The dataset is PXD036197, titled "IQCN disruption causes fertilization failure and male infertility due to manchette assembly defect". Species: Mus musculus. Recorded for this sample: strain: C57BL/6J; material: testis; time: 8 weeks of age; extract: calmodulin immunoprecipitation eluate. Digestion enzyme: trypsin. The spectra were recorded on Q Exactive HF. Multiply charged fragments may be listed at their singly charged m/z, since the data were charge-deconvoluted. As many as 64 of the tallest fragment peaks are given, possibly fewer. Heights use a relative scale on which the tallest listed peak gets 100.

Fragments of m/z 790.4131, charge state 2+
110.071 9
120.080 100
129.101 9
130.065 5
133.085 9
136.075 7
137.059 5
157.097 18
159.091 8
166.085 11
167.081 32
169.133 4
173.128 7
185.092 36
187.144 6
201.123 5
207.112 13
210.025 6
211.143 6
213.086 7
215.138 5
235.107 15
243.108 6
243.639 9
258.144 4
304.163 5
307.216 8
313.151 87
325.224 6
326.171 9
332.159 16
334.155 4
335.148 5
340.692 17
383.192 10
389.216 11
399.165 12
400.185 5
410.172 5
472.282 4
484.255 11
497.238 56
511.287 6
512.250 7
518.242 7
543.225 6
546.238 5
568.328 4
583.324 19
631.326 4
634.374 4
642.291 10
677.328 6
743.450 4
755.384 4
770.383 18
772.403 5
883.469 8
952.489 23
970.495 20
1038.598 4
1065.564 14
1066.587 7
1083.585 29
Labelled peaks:
120.080  imm F
313.151  y2
497.238  y4
185.092  int PS
167.081  int PS-H2O
1083.585  b10
952.489  b9-H2O
970.495  b9
157.097  int PS-CO
770.383  b7
332.159  int PSF
235.107  int SF
1065.564  b10-H2O
207.112  int SF-CO
166.085  y1
383.192  int PVAD
642.291  int PVADC[+57.0215]V
883.469  b8
307.216  b3-H2O
173.128  int IS-CO
325.224  b3
543.225  int PVADC[+57.0215]
511.287  b5
211.143  int IP
201.123  int IS
400.185  y3
Peptide matches:
1. KPVADC[+57.0215]VISIPSFF (0.99)
Source protein: Heat shock 70 kDa protein 4L (Hspa4l, P48722)
Protein positions: 135-148
Observed mass: 1578.812 Da